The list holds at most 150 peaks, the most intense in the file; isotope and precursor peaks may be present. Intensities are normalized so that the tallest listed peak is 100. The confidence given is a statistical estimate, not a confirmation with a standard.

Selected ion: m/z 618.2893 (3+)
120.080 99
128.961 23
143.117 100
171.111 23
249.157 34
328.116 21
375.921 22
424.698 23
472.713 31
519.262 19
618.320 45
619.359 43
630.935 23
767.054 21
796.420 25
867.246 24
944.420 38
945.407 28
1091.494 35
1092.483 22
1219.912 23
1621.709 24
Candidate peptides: {"AVEESFVFPDFDHWK": "tentative, 60%"}
Labelled peaks: 120.080 -> imm. F, 143.117 -> a2, 171.111 -> b2, 472.713 -> y7 2+, 944.420 -> y7, 1091.494 -> y8

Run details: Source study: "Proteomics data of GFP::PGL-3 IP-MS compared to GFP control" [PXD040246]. The biological material was derived from Caenorhabditis elegans. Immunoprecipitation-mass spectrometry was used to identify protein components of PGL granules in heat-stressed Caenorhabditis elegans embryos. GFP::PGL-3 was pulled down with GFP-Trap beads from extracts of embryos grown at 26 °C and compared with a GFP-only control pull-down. Proteins were subjected to digestion with trypsin. Data were collected with HCD fragmentation on Orbitrap Exploris 480.